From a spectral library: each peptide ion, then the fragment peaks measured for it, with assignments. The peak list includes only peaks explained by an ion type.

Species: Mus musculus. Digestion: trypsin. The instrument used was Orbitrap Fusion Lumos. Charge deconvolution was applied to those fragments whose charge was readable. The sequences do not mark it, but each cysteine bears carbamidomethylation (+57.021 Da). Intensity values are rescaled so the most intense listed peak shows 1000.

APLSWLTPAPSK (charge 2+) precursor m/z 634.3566
129.102 | 83 [y1-H2O]
130.087 | 51 [y1-NH3]
141.102 | 332 [a2]
147.113 | 115 [y1]
159.092 | 122 [imm(W)]
169.097 | 422 [b2]
173.128 | 65 [int. LS-CO]
183.150 | 260 [int. PL-CO]
185.092 | 37 [int. PS]
201.123 | 41 [int. LS]
211.145 | 149 [int. PL]
234.144 | 66 [y2]
280.167 | 75 [int. PLS-H2O]
282.182 | 138 [b3]
298.178 | 109 [int. PLS]
313.188 | 104 [y3-H2O]
331.199 | 700 [y3]
351.204 | 53 [b4-H2O]
369.214 | 115 [b4]
387.208 | 45 [int. LSW]
402.237 | 67 [y4]
484.255 | 44 [int. PLSW]
499.291 | 837 [y5]
527.297 | 79 [a5]
537.288 | 36 [b5-H2O]
555.292 | 51 [b5]
589.836 | 125 [y11-H2O²⁺]
598.843 | 191 [y11²⁺]
600.340 | 500 [y6]
625.349 | 55 [prec-H2O²⁺]
668.388 | 61 [b6]
695.418 | 56 [y7-H2O]
698.396 | 36 [int. PLSWLT]
713.425 | 457 [y7]
751.416 | 41 [b7-H2O]
769.429 | 69 [b7]
866.473 | 36 [b8]
899.506 | 434 [y8]
937.527 | 39 [b9]
968.520 | 69 [y9-H2O]
986.538 | 1000 [y9]
1081.611 | 40 [y10-H2O]
1099.623 | 485 [y10]
1196.659 | 58 [y11]
How sure: almost certain, 99%

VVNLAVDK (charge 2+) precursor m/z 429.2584
129.102 | 194 [y1-H2O]
130.086 | 78 [y1-NH3]
143.118 | 88 [int. AV-CO]
147.113 | 219 [y1]
157.134 | 46 [int. LA-CO]
171.113 | 39 [int. AV]
171.149 | 1000 [a2]
185.129 | 52 [int. LA]
186.124 | 23 [int. VN-CO]
199.144 | 204 [b2]
200.140 | 198 [int. NL-CO]
214.119 | 98 [int. VN]
228.134 | 429 [int. NL]
244.130 | 60 [y2-H2O]
245.113 | 15 [y2-NH3]
262.140 | 465 [y2]
299.172 | 477 [int. NLA]
313.187 | 127 [b3]
327.204 | 76 [int. VNL]
361.209 | 309 [y3]
398.240 | 129 [int. VNLA]
432.246 | 373 [y4]
497.306 | 15 [b5]
545.331 | 172 [y5]
642.346 | 148 [y6-NH3]
659.372 | 651 [y6]
741.416 | 23 [y7-NH3]
758.439 | 261 [y7]
How sure: almost certain, 99%

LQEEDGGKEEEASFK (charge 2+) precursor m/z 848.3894
147.112 | 174 [y1]
225.122 | 139 [b2-NH3]
242.149 | 495 [b2]
258.107 | 64 [int. QE]
294.180 | 172 [y2]
371.191 | 136 [b3]
381.210 | 172 [y3]
452.250 | 161 [y4]
500.237 | 65 [b4]
581.289 | 108 [y5]
663.294 | 104 [y12²⁺]
710.327 | 111 [y6]
718.806 | 162 [y13-H2O²⁺]
791.844 | 134 [y14²⁺]
839.372 | 395 [y7]
1081.504 | 555 [y10]
1196.535 | 342 [y11]
1307.569 | 109 [y12-H2O]
1325.573 | 284 [y12]
1436.587 | 222 [y13-H2O]
1454.615 | 1000 [y13]
1564.651 | 692 [y14-H2O]
How sure: almost certain, 99%

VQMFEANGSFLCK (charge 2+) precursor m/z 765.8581
129.103 | 77 [y1-H2O]
130.086 | 96 [y1-NH3]
147.113 | 128 [y1]
211.108 | 263 [b2-NH3]
228.135 | 1000 [b2]
307.145 | 305 [y2]
348.157 | 56 [int. FEA]
359.175 | 270 [b3]
408.162 | 70 [int. MFE]
420.229 | 165 [y3]
567.300 | 156 [y4]
654.322 | 176 [y5]
711.354 | 277 [y6]
808.369 | 52 [y7-NH3]
825.394 | 251 [y7]
896.441 | 472 [y8]
1007.474 | 132 [y9-H2O]
1025.481 | 435 [y9]
1172.552 | 565 [y10]
1286.564 | 50 [y11-NH3]
1303.590 | 678 [y11]
1414.633 | 85 [y12-NH3]
How sure: almost certain, 99%